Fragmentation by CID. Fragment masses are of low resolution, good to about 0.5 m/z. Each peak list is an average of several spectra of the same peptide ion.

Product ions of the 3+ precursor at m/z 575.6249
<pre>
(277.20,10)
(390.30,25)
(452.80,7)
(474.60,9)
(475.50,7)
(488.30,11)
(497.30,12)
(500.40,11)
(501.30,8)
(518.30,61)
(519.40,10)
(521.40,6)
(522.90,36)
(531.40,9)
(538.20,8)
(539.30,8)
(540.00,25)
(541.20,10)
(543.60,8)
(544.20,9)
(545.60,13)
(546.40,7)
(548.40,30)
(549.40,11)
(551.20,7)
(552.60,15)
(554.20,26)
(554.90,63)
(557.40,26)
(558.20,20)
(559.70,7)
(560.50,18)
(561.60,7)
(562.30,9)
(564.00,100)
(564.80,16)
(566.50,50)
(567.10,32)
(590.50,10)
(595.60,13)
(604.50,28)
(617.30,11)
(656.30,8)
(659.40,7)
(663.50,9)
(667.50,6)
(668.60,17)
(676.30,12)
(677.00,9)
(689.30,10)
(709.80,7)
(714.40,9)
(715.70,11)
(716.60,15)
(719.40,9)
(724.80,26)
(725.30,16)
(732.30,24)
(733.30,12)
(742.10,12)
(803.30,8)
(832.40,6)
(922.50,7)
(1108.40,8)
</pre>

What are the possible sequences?
FEFKPTATADVQTNR
Estimated confidence: 0.99
Close rivals: none

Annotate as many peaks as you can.
554.90 b10++; 518.30 y4+; 604.50 b11++; 724.80 y13++; 390.30 y3+; 732.30 y6+; 668.60 b12++; 497.30 b9++; 733.30 y6+ 13C; 617.30 y5+; 500.40 y4-H2O+; 488.30 y9++ or b9-H2O++; 519.40 y4+ 13C; 277.20 b2+; 714.40 y6-H2O+; 1108.40 b10+; 803.30 y7+; 659.40 b12-H2O++; 922.50 b8+